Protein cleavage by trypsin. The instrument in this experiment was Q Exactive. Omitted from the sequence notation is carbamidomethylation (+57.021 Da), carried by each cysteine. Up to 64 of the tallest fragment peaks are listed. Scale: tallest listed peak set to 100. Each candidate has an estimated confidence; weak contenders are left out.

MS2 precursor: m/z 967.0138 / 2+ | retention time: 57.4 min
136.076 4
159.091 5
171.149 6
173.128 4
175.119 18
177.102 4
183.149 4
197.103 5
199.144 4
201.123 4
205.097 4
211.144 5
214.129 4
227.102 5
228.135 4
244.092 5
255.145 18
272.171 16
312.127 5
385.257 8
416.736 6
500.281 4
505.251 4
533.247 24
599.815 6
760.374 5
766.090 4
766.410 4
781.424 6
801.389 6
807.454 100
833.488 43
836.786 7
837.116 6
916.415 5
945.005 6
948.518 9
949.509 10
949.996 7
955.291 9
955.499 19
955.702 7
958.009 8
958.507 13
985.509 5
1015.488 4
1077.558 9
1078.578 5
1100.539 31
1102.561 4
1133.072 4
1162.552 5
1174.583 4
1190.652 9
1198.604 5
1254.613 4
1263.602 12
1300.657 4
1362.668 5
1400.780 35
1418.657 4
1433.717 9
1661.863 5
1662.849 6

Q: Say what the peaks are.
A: y1 +R = 175.119, y2 +P = 272.171, y3 +L = 385.257, y7 = 833.488, y8 +D = 948.518, y9 +E = 1077.558, y10 +I = 1190.652, y12 +PL = 1400.780, y14 2+ +GR = 807.454, b2 +GF = 205.097, b5 +DGR = 533.247, b9 = 985.509, b10 +D = 1100.539, b12 +LS = 1300.657, b15 +FTL = 1661.863, y2-NH3 = 255.145, a2 = 177.102, a5 = 505.251, precursor-H2O 2+ = 958.009, precursor-NH3 2+ = 958.507, internal-LS-CO = 173.128, internal-PL-CO = 183.149, internal-LS = 201.123, internal-PL = 211.144, internal-GR = 214.129

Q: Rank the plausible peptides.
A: GFDGRPLIEDLSFTLPR (0.99)